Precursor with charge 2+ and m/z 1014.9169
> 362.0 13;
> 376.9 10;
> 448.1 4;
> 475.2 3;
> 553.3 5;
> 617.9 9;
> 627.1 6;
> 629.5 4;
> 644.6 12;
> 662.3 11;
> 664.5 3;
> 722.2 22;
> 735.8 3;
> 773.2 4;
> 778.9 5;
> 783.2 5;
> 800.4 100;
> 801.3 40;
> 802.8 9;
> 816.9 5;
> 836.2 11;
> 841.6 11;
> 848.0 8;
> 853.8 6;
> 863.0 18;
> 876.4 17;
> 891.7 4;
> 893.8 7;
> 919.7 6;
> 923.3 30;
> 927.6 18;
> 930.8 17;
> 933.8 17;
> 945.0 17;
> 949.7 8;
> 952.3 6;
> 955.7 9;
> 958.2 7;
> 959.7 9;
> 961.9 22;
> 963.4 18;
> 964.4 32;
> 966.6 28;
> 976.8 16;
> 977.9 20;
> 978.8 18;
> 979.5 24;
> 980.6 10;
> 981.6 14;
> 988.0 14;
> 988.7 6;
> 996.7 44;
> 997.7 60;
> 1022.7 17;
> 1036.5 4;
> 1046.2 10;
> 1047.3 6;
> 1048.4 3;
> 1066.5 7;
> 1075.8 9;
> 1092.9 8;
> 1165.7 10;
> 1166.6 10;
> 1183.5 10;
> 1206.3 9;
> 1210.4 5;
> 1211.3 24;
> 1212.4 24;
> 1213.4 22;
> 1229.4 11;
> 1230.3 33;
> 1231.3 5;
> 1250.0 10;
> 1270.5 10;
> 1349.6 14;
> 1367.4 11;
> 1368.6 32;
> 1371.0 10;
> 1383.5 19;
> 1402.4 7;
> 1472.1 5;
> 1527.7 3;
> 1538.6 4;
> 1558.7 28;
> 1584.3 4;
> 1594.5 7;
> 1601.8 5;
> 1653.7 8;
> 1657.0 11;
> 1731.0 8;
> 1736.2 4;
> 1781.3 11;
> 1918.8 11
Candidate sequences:
#1 GQDGGSC[Carbamidomethyl]PSGYYPGGPDETK (0.99)
Modified residues: carbamidomethylation on C7
Monoisotopic mass: 2027.8167 Da
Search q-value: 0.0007
Fragment annotation:
y3+: 376.9
y4-NH3+: 475.2
b7+: 662.3
y8-NH3+: 783.2
y8+: 800.4
y8+ 13C: 801.3
y9+: 963.4
b11+: 1066.5
y11-NH3+: 1166.6
y11+: 1183.5
b12-H2O+: 1211.3
b12+: 1229.4
y12+: 1270.5
y13-H2O+: 1349.6
y13+: 1367.4
b14+: 1383.5
y14+: 1527.7
y16-H2O+: 1653.7

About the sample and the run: Sample species: Ceratopteris richardii. Sample details: run type: fraction series; material: frond extract; extract: native extract, size exclusion chromatography. Proteins were cut into peptides with trypsin. Instrument of acquisition: Orbitrap Fusion. Expect fragment mass errors of up to 0.5 m/z.